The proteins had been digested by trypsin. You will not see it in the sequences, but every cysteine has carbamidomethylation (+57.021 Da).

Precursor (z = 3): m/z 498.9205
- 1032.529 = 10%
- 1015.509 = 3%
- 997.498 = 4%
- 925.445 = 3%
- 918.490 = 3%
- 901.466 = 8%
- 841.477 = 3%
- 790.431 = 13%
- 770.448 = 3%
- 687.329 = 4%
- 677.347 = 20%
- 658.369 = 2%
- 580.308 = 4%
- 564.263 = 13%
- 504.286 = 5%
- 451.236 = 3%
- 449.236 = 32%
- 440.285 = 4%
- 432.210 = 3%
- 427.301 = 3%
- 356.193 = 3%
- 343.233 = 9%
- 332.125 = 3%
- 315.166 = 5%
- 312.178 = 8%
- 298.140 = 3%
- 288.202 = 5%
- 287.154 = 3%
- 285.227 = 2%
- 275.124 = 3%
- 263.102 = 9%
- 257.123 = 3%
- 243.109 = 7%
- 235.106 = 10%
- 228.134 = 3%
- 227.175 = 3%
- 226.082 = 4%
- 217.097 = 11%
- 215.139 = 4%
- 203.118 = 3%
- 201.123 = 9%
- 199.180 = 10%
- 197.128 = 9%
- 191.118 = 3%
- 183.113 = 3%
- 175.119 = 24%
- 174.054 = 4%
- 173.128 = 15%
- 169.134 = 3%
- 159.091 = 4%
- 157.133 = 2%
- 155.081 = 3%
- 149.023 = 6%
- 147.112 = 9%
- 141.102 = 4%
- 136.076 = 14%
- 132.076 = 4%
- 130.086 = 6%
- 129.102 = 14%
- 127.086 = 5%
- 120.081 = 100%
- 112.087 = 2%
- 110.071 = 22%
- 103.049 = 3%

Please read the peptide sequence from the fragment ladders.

For the precursor at m/z 498.9205 in charge state 3+, the neutral mass is 1493.740 Da.

From the C-terminus, the y series, with water plus one proton (19.018) as its origin:
y1 175.119: +156.101 = R
y2 312.178: +137.059 = H
y3 449.236: +137.058 = H
y4 564.263: +115.027 = D
y5 677.347: +113.084 = L/I
y6 790.431: +113.084 = L/I
y7 918.490: +128.059 = Q
y8 1032.529: +114.039 = N
Gap between the last y ion and the whole peptide (MH+): 462.22 = an unread stretch

From these steps alone: [462.22 Da]NQLLDHHR. Each L may be isoleucine.

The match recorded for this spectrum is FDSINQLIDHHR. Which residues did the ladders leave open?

Gap 462.22 -> FDSI (462.211)
The peptide's calculated mass is 1493.738 Da.

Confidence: confident, 99%
Annotation: 110.071 [Imm-H] | 112.087 [Imm-R-NH3] | 120.081 [Imm-F] | 173.128 [SI-CO internal] | 175.119 [y1+] | 183.113 [SI-H2O internal] | 199.180 [LI-CO internal] | 201.123 [SI internal] | 227.175 [LI internal] | 228.134 [IN internal] | 235.106 [a2+] | 243.109 [NQ internal] | 263.102 [b2+] | 275.124 [HH internal] | 312.178 [y2+] | 315.166 [SIN internal] | 332.125 [b3-H2O+] | 356.193 [INQ internal] | 432.210 [y3-NH3+] | 449.236 [y3+] | 451.236 [y7-NH3++] | 564.263 [y4+] | 677.347 [y5+] | 790.431 [y6+] | 901.466 [y7-NH3+] | 918.490 [y7+] | 1015.509 [y8-NH3+] | 1032.529 [y8+]